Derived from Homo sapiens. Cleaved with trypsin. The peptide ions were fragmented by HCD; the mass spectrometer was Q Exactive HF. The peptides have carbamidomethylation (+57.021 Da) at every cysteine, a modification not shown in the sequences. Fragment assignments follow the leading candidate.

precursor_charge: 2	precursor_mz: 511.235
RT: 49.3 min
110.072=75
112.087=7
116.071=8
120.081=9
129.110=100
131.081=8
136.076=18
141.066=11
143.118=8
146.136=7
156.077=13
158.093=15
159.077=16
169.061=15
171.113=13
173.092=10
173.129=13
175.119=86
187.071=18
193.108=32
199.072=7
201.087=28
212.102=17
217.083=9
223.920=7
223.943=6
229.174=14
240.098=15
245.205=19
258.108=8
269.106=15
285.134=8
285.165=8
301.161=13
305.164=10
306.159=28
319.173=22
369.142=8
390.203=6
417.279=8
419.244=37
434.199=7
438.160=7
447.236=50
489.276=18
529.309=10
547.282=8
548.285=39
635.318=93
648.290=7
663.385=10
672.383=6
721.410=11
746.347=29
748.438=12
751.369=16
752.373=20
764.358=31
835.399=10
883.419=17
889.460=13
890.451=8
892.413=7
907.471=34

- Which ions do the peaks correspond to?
  y(1) = 175.119, y(2) = 306.159, y(3) = 419.244, y(4) = 548.285, y(5) = 635.318, y(6) = 764.358, y(7) = 835.399, y(8) = 892.413, b(2) = 187.071, b(3) = 258.108, y(1)-NH3 = 158.093, y(6)-H2O = 746.347, b(2)-H2O = 169.061, b(3)-H2O = 240.098, b(4)-H2O = 369.142, a(2) = 159.077, imm R-NH3 = 112.087

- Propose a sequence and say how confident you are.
  EGAESELMR
Match confidence: 99%